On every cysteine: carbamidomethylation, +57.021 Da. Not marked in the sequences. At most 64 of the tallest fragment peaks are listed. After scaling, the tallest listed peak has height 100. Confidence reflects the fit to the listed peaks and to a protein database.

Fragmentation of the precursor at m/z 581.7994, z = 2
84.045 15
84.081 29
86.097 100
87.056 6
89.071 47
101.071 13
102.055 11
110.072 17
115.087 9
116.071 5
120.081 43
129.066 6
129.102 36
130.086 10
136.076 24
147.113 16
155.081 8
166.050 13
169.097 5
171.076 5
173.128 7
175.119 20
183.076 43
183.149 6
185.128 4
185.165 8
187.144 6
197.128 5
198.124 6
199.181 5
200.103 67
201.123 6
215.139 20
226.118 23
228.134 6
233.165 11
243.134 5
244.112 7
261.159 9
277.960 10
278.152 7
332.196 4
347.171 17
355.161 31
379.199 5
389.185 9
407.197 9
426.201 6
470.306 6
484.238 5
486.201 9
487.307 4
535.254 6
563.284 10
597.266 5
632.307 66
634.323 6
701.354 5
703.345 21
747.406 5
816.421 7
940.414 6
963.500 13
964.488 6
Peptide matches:
  AQFLAPQEMK (confident)
Precursor mass error: -0.8 ppm | Share of listed intensity explained: 68% | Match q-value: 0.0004 | Measured neutral mass: 1161.584 Da
Ion assignments:
84.045 → E-H2O immonium
84.081 → K-NH3 immonium
86.097 → L/I immonium
101.071 → Q immonium
102.055 → E immonium
120.081 → F immonium
129.102 → y1-H2O
130.086 → y1-NH3
147.113 → y1
169.097 → int(AP)
183.076 → b2-NH3
185.128 → int(LA)
198.124 → int(PQ-CO)
200.103 → b2
226.118 → int(PQ)
233.165 → int(FL-CO)
261.159 → int(FL)
278.152 → y2
332.196 → int(FLA)
347.171 → b3
355.161 → int(PQE)
389.185 → y3-H2O
407.197 → y3
426.201 → int(APQE)
486.201 → int(PQEM)
535.254 → y4
632.307 → y5
703.345 → y6
816.421 → y7
963.500 → y8

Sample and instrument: Enzyme: trypsin. Which instrument and fragmentation? Q Exactive and HCD.